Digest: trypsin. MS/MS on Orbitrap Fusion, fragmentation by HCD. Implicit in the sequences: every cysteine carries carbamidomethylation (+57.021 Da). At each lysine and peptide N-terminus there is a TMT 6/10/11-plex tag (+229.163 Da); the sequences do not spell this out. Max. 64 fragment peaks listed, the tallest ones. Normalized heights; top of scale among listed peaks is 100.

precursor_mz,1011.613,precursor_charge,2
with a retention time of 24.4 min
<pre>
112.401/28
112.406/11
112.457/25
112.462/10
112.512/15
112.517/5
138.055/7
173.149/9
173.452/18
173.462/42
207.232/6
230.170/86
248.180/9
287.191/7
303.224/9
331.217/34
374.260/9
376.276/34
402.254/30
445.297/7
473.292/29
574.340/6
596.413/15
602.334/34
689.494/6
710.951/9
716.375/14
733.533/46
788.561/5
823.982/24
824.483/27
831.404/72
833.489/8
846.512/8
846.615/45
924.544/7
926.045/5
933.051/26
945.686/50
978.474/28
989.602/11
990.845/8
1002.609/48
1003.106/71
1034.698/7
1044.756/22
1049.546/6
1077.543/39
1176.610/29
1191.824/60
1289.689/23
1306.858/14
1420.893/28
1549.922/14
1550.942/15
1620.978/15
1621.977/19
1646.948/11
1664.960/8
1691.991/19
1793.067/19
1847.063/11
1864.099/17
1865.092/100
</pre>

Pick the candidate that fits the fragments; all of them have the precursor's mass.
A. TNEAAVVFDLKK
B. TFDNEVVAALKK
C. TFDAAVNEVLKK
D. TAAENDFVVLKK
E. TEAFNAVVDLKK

Select D (TAAENDFVVLKK).

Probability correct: 99%
Ion assignments: 230.17 [tag ion], 303.22 [a1+], 331.22 [b1+], 374.26 [a2+], 376.28 [y1+], 402.25 [b2+], 445.30 [a3+], 473.29 [b3+], 574.34 [a4+], 596.41 [y6++], 602.33 [b4+], 710.95 [y8++], 716.38 [b5+], 733.53 [y2+], 823.98 [b11++], 824.48 [b11++ isotope], 831.40 [b6+], 846.51 [y11++], 846.62 [y3+], 945.69 [y4+], 978.47 [b7+], 1002.61 [precursor-H2O++], 1003.11 [precursor-NH3++], 1044.76 [y5+], 1049.55 [a8+], 1077.54 [b8+], 1176.61 [b9+], 1191.82 [y6+], 1289.69 [b10+], 1306.86 [y7+], 1420.89 [y8+], 1549.92 [y9+], 1620.98 [y10+], 1621.98 [y10+ isotope], 1646.95 [b11+]